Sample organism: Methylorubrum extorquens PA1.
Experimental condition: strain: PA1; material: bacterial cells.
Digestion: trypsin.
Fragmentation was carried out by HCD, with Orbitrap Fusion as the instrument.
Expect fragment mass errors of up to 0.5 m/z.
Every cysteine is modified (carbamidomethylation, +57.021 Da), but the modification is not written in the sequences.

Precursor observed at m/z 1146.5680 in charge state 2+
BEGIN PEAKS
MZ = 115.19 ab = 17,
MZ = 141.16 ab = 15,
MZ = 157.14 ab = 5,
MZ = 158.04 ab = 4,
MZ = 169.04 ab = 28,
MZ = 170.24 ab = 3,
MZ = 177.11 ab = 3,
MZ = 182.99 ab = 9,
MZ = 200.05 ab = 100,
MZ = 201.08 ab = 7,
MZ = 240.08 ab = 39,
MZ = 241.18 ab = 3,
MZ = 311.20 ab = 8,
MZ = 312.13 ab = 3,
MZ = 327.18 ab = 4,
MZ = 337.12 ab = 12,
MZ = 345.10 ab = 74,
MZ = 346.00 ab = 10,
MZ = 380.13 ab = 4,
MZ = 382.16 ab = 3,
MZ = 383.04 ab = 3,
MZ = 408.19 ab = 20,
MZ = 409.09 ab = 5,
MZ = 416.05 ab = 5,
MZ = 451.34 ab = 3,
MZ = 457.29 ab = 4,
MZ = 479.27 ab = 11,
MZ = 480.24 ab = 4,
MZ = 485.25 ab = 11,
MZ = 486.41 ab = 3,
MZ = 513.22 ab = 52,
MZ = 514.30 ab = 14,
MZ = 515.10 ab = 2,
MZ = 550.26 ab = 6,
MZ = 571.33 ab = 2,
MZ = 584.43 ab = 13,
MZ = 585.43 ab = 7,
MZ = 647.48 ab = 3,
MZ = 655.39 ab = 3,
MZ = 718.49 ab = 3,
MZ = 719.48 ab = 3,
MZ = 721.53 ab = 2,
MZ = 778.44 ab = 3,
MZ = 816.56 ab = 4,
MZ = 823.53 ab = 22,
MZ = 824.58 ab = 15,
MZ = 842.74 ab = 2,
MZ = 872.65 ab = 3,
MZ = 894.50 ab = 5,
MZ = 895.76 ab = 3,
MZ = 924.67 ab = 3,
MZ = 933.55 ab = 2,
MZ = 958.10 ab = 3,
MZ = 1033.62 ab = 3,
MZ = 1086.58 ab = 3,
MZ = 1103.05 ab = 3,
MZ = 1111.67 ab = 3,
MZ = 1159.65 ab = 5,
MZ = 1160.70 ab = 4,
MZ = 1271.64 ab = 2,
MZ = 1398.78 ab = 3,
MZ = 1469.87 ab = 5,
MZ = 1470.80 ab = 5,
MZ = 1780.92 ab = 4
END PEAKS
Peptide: [+43.0058]-RPGMPSFSQQPAAAPAAAPAPAAS
Conf.: 0.85
Also possible: other, probability 0.15
Modified residues: carbamylation on the N-terminus
Elemental formula: C99H154N30O31S
Theoretical neutral mass: 2291.1117 Da
Precursor mass error: +4.3 ppm
Share of listed intensity explained: 57%
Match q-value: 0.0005
Protein: Small ribosomal subunit protein bS21 (rpsU, A0A2N9ALY4)
Neutral mass: 2291.121 Da
Peak assignments: y_2 at 177.11 | b_1 at 200.05 | y_4-18 at 327.18 | b_3-17 at 337.12 | y_4 at 345.10 | y_5 at 416.05 | a_4 at 457.29 | b_4 at 485.25 | b_4 M+1 at 486.41 | y_6 at 513.22 | y_6 M+1 at 514.30 | y_7 at 584.43 | y_8 at 655.39 | b_7 at 816.56 | y_10 at 823.53 | y_10 M+1 at 824.58 | y_11 at 894.50 | b_10 at 1159.65 | b_10 M+1 at 1160.70 | b_13 at 1398.78 | b_14 at 1469.87 | b_14 M+1 at 1470.80